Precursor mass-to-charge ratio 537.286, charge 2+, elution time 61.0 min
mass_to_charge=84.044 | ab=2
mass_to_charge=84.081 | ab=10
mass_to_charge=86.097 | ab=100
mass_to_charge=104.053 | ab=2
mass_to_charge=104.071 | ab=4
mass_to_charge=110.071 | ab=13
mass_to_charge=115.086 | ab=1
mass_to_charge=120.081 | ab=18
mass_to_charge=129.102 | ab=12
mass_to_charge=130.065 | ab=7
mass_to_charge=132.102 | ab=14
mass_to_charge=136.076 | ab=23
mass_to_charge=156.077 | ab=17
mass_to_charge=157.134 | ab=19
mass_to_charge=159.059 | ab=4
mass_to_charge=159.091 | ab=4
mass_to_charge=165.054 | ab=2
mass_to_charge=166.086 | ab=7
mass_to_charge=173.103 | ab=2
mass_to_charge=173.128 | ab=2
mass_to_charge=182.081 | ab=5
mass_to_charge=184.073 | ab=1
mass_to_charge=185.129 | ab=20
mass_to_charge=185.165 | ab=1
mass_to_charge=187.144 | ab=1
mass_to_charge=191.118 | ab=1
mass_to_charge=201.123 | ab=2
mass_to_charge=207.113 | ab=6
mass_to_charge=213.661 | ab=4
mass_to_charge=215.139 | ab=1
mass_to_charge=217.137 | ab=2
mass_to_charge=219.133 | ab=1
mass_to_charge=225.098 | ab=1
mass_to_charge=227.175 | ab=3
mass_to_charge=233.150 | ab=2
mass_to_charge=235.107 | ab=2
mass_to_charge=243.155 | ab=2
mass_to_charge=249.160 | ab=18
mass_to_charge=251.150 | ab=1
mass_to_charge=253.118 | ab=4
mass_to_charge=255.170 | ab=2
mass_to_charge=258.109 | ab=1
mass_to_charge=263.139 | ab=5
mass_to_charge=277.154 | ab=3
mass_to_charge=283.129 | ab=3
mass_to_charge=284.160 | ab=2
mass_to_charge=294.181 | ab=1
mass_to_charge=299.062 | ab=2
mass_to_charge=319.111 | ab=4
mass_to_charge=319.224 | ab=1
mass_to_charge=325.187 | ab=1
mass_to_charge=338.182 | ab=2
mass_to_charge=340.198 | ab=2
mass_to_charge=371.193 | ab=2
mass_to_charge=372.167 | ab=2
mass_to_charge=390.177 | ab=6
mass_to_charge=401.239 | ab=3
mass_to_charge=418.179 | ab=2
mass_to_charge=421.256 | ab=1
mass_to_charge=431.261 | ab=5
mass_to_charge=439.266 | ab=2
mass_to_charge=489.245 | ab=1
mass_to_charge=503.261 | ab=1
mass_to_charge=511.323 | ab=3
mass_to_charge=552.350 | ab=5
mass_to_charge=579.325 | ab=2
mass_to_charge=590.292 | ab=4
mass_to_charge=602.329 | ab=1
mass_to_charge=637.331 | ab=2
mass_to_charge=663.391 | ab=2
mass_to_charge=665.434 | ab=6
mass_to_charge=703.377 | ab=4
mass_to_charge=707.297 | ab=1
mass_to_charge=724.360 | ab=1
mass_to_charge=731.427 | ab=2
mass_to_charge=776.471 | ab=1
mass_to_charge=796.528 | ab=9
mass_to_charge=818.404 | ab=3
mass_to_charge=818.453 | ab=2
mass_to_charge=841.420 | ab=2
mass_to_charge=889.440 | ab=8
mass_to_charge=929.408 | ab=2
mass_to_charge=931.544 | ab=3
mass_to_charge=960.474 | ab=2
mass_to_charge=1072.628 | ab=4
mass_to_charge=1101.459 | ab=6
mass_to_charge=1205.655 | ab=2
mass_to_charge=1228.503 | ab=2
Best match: LAADLSLHSF
Reliability: confident, 99%
Matched intensity: 47% | Cleavages seen: 9 of 9 | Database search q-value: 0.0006 | Species: Homo sapiens | Observed mass: 1072.557 Da | Order taken from the database: none
Fragment ions: 166.086 (y1); 253.118 (y2); 390.177 (y3); 503.261 (y4); 590.292 (y5); 703.377 (y6); 818.404 (y7); 889.440 (y8); 960.474 (y9); 185.129 (b2); 371.193 (b4); 235.107 (y2-H2O); 372.167 (y3-H2O); 157.134 (a2); 173.128 (int LS-CO); 201.123 (int LS); 225.098 (int HS); 251.150 (int LH); 258.109 (int AAD); 338.182 (int SLH); 86.097 (Imm-L/I); 110.071 (Imm-H); 120.081 (Imm-F)

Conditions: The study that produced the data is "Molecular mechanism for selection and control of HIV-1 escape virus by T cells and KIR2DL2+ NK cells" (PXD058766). The study covers Homo sapiens and Human immunodeficiency virus 1. Sample details: strain: CD4.221-C*12:02; material: B lymphoblastoid cells; treatment: HIV-1 NL4-3 PolV472A infection; genotype: virus Pol V472A mutant; time: 3 days post infection; extract: HLA class I peptides (W6/32 immunoprecipitation); fraction: odd fraction pool. The workflow contained no protease digestion step. Data acquired on Q Exactive HF.